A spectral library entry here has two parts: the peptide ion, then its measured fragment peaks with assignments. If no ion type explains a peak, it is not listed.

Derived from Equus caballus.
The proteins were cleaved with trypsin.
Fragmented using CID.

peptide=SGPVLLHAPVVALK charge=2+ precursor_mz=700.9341
70.064, 46.8 [imm(P)]
72.081, 22.5 [imm(V)]
84.081, 6.0 [imm(K-NH3)]
86.096, 27.1 [imm(L/I)]
101.107, 10.3 [imm(K)]
129.101, 51.9 [y1-H2O]
147.113, 81.9 [y1]
155.082, 24.9 [internal GP]
242.111, 10.9 [b3]
260.200, 11.4 [y2]
296.195, 8.3 [internal PVV]
313.187, 18.8 [a4]
322.186, 16.1 [internal LHA]
331.233, 46.6 [y3]
341.180, 38.5 [b4]
409.241, 8.7 [y8-NH3++]
426.267, 53.2 [a5]
430.300, 26.5 [y4]
436.256, 18.6 [b5-H2O]
436.744, 7.2 [b9++]
454.265, 100.0 [b5]
486.285, 9.4 [b10++]
530.850, 9.2 [y10++]
535.814, 15.8 [b11++]
549.338, 40.4 [b6-H2O]
567.353, 14.6 [b6]
618.884, 7.5 [b13-H2O++]
626.422, 28.0 [y6]
627.884, 18.0 [b13++]
628.905, 72.0 [y12++]
657.410, 15.5 [y13++]
691.932, 24.6 [precursor-H2O++]
697.457, 27.2 [y7]
704.401, 43.0 [b7]
834.514, 46.3 [y8]
947.599, 16.6 [y9]
1060.662, 9.3 [y10]
1070.628, 23.4 [b11]
1141.653, 24.1 [b12]
Confidence in the match: 0.99